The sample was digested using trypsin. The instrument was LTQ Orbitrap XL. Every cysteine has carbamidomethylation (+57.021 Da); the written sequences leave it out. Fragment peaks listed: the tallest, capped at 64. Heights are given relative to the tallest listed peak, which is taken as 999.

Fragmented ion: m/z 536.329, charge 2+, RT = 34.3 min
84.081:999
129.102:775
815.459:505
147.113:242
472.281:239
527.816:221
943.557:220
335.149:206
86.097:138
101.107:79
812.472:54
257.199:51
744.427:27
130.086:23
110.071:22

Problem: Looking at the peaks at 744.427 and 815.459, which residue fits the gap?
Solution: Gap of 71.032 observed, consistent with residue mass 71.037 for alanine (A).

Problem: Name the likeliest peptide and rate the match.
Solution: KKAEQLNIK
Confidence: 99%
Next best: none

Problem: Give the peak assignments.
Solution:
  84.08 Imm-K-NH3
  86.10 Imm-L/I
  101.11 a1
  129.10 y1-H2O
  130.09 y1-NH3
  147.11 y1
  257.20 b2
  472.28 y8++
  527.82 precursor-NH3++
  744.43 y6
  812.47 b7
  815.46 y7
  943.56 y8

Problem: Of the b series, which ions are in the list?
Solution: b2 and b7.

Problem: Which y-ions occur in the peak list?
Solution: y1, y6, y7 and y8.